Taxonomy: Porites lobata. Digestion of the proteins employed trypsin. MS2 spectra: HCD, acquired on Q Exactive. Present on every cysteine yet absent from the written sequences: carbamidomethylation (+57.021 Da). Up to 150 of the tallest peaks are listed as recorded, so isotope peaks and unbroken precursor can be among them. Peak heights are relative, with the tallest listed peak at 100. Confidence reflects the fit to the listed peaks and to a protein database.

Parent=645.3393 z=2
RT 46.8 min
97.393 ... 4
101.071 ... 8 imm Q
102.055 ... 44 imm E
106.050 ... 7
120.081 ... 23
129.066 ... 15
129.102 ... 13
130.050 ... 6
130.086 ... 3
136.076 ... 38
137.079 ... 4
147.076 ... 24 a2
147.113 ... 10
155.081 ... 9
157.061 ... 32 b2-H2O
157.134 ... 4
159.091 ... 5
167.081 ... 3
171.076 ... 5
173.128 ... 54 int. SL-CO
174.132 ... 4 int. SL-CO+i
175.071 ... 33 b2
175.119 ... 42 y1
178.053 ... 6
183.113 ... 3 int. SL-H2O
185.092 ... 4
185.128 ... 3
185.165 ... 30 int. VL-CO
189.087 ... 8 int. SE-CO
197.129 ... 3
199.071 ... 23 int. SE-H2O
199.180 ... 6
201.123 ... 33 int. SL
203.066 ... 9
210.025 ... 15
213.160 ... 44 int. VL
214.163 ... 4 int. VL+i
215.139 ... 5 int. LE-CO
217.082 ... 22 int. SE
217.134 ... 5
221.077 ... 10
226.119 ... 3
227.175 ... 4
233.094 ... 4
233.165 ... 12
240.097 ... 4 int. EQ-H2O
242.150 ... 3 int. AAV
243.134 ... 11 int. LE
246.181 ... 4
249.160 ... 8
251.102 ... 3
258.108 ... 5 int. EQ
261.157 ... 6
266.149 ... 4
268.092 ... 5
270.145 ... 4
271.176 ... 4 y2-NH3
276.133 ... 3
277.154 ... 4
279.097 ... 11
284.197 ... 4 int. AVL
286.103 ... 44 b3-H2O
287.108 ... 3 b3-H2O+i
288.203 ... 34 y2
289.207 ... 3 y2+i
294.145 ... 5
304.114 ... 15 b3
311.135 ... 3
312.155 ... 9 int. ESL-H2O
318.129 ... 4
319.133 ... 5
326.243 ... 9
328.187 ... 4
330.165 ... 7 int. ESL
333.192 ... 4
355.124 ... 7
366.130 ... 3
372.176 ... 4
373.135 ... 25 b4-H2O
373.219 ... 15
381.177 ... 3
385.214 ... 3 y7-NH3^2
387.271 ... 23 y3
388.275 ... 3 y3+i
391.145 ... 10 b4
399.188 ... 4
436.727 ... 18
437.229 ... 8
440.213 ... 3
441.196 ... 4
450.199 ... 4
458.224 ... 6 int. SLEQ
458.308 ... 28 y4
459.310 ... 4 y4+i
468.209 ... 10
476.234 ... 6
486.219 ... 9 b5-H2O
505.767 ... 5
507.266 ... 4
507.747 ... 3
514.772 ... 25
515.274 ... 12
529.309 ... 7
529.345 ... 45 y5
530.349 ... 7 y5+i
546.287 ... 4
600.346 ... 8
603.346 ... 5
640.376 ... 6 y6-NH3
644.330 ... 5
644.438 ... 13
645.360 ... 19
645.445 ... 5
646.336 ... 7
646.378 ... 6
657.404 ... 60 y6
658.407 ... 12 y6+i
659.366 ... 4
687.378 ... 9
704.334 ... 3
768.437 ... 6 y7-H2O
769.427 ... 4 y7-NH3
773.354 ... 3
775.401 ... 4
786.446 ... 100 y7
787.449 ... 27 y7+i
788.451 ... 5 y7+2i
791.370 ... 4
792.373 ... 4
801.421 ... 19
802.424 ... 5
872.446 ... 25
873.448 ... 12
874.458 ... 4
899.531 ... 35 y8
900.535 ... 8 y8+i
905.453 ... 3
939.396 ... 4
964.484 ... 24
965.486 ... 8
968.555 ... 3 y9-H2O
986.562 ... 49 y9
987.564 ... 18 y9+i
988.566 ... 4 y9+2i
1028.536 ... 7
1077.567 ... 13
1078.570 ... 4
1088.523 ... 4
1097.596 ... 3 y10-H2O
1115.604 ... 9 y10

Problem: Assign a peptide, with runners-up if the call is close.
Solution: {"SSESLEQAAVLR": "99%"}